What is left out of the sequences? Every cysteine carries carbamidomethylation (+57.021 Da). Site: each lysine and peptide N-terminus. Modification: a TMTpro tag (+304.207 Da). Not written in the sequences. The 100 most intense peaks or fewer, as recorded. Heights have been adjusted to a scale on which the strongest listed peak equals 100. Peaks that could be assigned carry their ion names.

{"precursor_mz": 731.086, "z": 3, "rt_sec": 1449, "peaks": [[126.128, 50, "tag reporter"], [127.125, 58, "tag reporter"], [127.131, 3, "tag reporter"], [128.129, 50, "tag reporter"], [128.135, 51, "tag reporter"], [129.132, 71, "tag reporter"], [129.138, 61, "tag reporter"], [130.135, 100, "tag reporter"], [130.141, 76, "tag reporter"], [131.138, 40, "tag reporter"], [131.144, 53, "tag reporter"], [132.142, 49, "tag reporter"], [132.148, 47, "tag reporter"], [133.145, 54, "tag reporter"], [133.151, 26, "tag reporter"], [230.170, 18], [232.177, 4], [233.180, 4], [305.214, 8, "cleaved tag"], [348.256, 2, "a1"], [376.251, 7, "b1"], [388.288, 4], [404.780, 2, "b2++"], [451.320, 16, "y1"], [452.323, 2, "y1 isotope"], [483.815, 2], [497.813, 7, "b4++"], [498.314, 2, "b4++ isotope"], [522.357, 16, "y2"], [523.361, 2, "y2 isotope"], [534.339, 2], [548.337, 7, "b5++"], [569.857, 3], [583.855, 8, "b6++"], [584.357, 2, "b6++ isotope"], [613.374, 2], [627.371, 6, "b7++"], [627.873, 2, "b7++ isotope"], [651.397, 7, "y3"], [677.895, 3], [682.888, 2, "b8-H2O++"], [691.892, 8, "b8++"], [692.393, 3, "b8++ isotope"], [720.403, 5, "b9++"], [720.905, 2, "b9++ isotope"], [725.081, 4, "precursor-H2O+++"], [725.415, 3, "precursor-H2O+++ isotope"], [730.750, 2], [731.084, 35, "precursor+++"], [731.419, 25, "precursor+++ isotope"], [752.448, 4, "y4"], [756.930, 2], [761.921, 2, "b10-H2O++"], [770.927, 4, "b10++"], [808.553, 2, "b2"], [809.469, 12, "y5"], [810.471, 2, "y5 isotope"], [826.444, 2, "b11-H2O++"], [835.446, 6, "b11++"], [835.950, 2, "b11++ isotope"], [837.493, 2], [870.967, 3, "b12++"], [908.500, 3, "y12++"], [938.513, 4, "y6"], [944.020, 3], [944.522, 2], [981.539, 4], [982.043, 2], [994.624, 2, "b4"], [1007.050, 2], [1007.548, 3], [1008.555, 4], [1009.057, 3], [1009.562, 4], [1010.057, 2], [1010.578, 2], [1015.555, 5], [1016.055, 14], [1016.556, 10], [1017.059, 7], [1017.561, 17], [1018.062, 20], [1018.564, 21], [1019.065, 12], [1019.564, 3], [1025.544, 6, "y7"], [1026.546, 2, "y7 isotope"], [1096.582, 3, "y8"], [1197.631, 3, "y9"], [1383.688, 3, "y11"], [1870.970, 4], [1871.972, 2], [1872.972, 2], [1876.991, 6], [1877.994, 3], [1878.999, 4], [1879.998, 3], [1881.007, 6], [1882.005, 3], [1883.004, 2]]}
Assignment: AKGETASEGTEAK
How sure: 99%
Modifications: only the fixed ones; Elemental formula: C75[13C]21H162N18[15N]6O32; Theoretical neutral mass: 2190.2314 Da; Explained intensity: 82%; Source protein: WD repeat and HMG-box DNA-binding protein 1 (WDHD1, O75717); Location: 1069-1081; Organism: Homo sapiens; Observed mass: 2190.236 Da; Order not fixed by the main ion series: G3-E4

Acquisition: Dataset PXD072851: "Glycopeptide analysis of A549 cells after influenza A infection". Host proteins cross-linked to influenza A haemagglutinin were knocked down by siRNA in A549 cells, and the effect on the host proteome and on haemagglutinin glycosylation after infection was measured. Full proteome and glycopeptide-enriched samples were TMT-labelled, pooled and pre-fractionated before LC-MS/MS; these runs are full-proteome fractions of one TMT set. Experimental condition: organism: Homo sapiens; influenza A virus; strain: A549; material: cells; fraction: F14. The peptides come from proteins digested with trypsin. The fragments were produced by HCD.